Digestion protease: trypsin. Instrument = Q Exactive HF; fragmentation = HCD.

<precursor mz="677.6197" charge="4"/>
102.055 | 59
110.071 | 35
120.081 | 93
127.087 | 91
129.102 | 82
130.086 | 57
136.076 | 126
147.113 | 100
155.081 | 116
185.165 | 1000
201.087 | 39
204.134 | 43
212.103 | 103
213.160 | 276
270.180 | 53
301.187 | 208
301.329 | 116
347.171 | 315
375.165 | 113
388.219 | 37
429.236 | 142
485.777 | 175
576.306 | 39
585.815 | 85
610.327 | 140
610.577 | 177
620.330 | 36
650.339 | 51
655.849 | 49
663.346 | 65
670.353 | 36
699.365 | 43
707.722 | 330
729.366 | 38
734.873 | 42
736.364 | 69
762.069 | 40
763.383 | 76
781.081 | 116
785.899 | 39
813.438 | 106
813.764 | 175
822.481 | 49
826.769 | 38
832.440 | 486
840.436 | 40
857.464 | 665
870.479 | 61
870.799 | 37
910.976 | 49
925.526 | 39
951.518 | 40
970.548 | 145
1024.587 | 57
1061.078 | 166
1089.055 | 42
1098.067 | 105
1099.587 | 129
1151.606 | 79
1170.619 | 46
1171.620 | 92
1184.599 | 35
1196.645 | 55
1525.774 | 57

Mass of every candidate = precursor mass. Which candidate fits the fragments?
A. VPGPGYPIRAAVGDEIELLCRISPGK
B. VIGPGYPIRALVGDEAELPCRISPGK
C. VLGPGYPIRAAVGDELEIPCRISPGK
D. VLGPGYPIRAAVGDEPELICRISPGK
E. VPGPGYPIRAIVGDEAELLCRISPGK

B (VIGPGYPIRALVGDEAELPCRISPGK). Matched fragment ions of the b and y series: 4 for A, 23 for B, 18 for C, 13 for D and 4 for E.

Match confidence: 99%
Interpreted peaks: y1 at 147.113 | y2 at 204.134 | y3 at 301.187 | y4 at 388.219 | y8 at 857.464 | y8(2+) at 429.236 | y9 at 970.548 | y9(2+) at 485.777 | y10 at 1099.587 | y11 at 1170.619 | y11(2+) at 585.815 | y12(2+) at 650.339 | y14(2+) at 736.364 | y15(2+) at 785.899 | y20(2+) at 1061.078 | y20(3+) at 707.722 | y21(3+) at 762.069 | y22(3+) at 781.081 | y23(3+) at 813.438 | y23(4+) at 610.327 | y24(3+) at 832.440 | b2 at 213.160 | b3 at 270.180 | b10 at 1024.587 | y1-H2O at 129.102 | y1-NH3 at 130.086 | y8-NH3 at 840.436 | a2 at 185.165 | int GP-CO at 127.087 | int GP at 155.081 | int EA at 201.087 | int GPG at 212.103 | int GPGY at 375.165 | immonium E at 102.055 | immonium Y at 136.076 | y23(4+) isotope at 610.577